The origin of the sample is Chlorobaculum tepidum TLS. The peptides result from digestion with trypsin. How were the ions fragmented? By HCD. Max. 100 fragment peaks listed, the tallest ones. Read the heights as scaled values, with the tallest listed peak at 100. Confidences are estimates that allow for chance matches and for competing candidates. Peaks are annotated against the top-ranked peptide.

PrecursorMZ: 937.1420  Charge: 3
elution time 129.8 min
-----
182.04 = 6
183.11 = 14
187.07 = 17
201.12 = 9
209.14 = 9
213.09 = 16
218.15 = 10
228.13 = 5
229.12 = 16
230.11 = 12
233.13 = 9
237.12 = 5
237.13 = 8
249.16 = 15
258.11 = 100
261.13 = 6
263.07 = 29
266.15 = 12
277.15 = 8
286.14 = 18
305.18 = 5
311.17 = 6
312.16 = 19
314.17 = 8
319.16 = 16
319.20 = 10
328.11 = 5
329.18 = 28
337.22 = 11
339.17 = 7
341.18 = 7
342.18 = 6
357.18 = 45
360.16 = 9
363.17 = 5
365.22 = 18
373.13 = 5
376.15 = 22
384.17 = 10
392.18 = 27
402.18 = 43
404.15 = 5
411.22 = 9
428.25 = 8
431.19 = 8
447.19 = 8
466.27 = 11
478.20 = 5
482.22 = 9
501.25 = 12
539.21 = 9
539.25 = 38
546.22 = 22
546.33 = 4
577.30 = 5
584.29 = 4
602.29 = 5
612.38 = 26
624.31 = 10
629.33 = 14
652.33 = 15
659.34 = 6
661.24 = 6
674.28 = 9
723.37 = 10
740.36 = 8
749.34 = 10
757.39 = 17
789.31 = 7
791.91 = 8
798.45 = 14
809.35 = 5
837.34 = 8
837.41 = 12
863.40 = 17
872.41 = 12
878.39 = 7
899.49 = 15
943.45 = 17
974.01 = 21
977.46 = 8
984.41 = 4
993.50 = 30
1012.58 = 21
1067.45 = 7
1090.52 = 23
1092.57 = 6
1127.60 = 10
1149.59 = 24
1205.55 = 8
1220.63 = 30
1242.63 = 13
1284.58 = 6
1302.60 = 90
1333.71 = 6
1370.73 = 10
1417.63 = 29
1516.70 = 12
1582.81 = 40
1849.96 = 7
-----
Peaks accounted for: a2 = 237.12; internal PPA = 266.15; internal VPD = 312.16; internal PDK = 341.18; internal TFN = 363.17; internal PPAV = 365.22; b3-18 = 384.17; b3 = 402.18; b4 = 501.25; internal PPAVPD = 577.30; b5-18 = 584.29; b5 = 602.29; y5 = 612.38; y14^2+ = 791.91; y7 = 798.45; b7 = 863.40; y8 = 899.49; y18^2+ = 974.01; y9 = 1012.58; b20-18^2+ = 1090.52; y10 = 1127.60; y11 = 1242.63; y12 = 1370.73; y14 = 1582.81; y17 = 1849.96
ID: TYHVTFNPPAVPDKDDLTGEPLVQR
ID confidence: 0.99
Alternatives: none in contention
Calculated monoisotopic mass: 2808.4083 Da
Intensity explained: 25%
From protein: Adenylate kinase (adk, Q8KD69)
Location: 132-156
Organism: Chlorobaculum tepidum
Measured neutral mass: 2808.404 Da
Likely also present: YLDM[+15.9949]IAGVGVNAIGYGDK (2+, m/z 936.46): b2 = 277.15; y3 = 319.16; b3 = 392.18; y4 = 482.22; y5 = 539.25; y6 = 652.33; y7 = 723.37; y8 = 837.41; y10 = 993.50; y11 = 1092.57; y12 = 1149.59; y13 = 1220.63; y14 = 1333.71